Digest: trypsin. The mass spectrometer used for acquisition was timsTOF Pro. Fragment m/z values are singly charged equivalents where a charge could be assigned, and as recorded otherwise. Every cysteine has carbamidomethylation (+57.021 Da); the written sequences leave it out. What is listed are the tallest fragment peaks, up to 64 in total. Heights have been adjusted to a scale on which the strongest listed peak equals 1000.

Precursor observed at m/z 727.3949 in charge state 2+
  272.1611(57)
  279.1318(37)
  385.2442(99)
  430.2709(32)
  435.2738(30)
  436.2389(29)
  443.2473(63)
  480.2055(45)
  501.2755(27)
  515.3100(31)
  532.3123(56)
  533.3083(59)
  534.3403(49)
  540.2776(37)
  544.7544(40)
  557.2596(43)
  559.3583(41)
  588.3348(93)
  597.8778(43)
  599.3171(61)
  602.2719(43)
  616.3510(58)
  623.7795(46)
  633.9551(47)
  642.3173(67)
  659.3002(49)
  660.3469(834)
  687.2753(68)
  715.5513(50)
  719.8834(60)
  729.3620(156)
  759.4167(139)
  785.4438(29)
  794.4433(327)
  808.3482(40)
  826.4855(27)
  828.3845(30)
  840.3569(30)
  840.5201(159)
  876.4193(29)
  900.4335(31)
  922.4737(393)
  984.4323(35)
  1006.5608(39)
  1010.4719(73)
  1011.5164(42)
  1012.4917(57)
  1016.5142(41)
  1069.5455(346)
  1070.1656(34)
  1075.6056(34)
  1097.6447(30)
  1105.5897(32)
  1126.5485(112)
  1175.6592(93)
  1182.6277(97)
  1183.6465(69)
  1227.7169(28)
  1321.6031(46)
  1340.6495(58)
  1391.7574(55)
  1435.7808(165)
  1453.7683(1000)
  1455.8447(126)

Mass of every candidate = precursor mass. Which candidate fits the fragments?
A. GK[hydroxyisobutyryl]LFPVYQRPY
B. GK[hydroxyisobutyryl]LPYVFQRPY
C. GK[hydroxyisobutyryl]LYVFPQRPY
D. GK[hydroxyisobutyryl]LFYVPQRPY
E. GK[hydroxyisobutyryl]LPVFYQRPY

GK[hydroxyisobutyryl]LFYVPQRPY, option D. Matched b and y ions stand at 9 for A, 7 for B, 9 for C, 12 for D and 7 for E.

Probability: 0.90
Fragment matches:
y5: 660.35
y7: 922.47
y8: 1069.55
b6: 794.44
y6: 759.42
b3: 385.24
y9: 1182.63
b9^2+: 588.33
b9: 1175.66
b2: 272.16
b4: 532.31
y2: 279.13
b8-18^2+: 501.28